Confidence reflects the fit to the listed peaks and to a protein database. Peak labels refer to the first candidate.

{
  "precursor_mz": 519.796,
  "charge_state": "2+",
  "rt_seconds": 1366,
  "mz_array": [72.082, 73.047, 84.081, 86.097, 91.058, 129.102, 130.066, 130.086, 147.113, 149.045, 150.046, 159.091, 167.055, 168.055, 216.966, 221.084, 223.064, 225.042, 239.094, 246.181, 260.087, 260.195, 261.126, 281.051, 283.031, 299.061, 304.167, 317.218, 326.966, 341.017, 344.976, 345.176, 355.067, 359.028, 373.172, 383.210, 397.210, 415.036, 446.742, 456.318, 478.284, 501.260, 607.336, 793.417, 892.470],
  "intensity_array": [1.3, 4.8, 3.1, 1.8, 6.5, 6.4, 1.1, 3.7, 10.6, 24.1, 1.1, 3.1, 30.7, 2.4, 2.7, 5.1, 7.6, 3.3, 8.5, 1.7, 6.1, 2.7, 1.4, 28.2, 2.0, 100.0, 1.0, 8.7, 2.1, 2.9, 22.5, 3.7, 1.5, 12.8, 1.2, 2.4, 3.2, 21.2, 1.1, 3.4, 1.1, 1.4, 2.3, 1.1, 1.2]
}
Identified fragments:
147.113  y1 +K
246.181  y2 +V
478.284  b4
607.336  b5 +E
304.167  b5^2
793.417  b6 +W
397.210  b6^2
892.470  b7 +V
446.742  b7^2
129.102  y1-H2O
130.086  y1-NH3
72.082  immonium V
84.081  immonium K-NH3
86.097  immonium L/I
159.091  immonium W
Candidates:
#1 ARLHEWVK: probable, 90%
Modified residues: none | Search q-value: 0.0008 | Source protein: Constitutive coactivator of PPAR-gamma-like protein 1 (FAM120A, Q6A0A9) | Neutral mass: 1037.577 Da | Stretches of unproven order: A1-H4

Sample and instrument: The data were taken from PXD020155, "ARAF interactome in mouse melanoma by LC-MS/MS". Organism of origin: Mus musculus. Conditions of this sample: strain: NRAS-mutated mouse melanoma cells; material: cultured melanoma cells; medium: HAM F-12 with 10% fetal bovine serum; extract: anti-ARAF immunoprecipitation, on-bead tryptic digest. The digest was prepared with trypsin. Mass spectrometer Q Exactive HF-X, fragmentation HCD.